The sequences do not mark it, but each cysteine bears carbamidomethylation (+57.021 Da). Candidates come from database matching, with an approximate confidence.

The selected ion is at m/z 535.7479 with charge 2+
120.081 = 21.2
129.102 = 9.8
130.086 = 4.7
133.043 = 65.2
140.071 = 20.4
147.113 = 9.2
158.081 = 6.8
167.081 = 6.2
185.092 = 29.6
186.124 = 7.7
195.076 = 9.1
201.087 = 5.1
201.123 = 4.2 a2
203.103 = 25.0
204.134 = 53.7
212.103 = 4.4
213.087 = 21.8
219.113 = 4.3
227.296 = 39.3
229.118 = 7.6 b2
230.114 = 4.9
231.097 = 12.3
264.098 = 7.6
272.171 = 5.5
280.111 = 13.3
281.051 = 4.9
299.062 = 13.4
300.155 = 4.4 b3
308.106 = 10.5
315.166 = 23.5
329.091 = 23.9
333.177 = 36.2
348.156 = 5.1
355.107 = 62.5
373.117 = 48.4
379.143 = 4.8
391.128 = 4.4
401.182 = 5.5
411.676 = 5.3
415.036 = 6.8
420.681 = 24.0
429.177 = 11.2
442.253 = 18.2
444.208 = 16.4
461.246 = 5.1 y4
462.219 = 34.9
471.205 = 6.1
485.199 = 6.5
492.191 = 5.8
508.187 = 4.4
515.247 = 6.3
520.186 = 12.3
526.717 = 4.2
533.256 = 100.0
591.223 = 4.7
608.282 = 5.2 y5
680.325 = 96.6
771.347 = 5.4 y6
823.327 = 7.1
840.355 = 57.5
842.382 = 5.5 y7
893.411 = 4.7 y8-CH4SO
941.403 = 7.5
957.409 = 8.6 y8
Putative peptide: IDAYM[+15.9949]AQSR (confidence 90%)
Modified residues: oxidation on M5; Mass error: -4.7 ppm; Intensity explained: 5%; Protein: Band 3 anion transport protein (SLC4A1, P02730); Protein positions: 296-304

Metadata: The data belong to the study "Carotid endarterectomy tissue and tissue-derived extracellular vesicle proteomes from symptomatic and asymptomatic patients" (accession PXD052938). Sample from Homo sapiens. The protease here was trypsin. Acquisition details: instrument Orbitrap Exploris 480, fragmentation HCD.